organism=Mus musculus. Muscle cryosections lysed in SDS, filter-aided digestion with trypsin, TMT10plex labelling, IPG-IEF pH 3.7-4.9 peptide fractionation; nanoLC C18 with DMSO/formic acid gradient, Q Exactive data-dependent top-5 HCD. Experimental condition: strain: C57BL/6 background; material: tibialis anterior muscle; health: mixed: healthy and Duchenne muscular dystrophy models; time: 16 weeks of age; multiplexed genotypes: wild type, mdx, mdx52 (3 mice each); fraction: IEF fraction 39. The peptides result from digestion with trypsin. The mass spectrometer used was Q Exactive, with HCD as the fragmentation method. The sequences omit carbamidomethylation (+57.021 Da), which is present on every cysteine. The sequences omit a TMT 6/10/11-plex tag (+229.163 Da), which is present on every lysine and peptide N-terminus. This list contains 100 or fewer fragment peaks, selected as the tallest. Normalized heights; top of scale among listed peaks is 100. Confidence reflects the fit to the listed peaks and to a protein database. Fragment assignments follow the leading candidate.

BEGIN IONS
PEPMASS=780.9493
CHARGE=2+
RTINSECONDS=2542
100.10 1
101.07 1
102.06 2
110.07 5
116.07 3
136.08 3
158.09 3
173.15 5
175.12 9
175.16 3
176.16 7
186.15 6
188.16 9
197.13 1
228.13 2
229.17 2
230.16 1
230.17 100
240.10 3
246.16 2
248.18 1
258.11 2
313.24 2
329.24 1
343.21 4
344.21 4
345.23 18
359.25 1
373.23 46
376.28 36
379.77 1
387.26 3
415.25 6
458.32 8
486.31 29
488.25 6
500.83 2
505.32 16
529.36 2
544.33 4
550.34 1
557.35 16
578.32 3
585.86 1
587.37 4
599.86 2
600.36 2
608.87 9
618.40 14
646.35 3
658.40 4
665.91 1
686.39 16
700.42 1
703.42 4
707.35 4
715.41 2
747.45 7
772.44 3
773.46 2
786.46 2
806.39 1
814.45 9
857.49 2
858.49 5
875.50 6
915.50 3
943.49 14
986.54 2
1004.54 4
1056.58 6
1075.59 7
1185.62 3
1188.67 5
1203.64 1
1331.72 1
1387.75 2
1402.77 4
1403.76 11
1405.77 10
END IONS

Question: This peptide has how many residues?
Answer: Residues: 9.

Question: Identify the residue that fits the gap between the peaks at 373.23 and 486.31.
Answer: Measured gap 113.08 versus residue mass 113.08: a match to leucine or isoleucine (L/I).

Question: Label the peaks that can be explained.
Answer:
mz,ion
376.28,y1 +K
505.32,y2 +E
618.40,y3 +L
747.45,y4 +E
875.50,y5 +Q
1004.54,y6 +E
1075.59,y7 +A
1188.67,y8 +L
373.23,b1 +E[Methyl]
486.31,b2 +L
557.35,b3 +A
686.39,b4 +E
814.45,b5 +Q
943.49,b6 +E
1056.58,b7 +L
1185.62,b8 +E
359.25,y1-NH3
857.49,y5-H2O
986.54,y6-H2O
345.23,a1
458.32,a2
529.36,a3
658.40,a4
786.46,a5
915.50,a6
772.44,parent-NH3^2+
240.10,int. EQ-H2O
258.11,int. EQ
101.07,imm Q
102.06,imm E
230.17,intact tag

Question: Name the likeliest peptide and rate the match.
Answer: E[Methyl]LAEQELEK
Confidence: 0.90

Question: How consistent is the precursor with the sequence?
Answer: Using the theoretical m/z of 780.9479, one obtains an error of +1.8 ppm.

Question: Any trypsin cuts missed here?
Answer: No missed cleavages.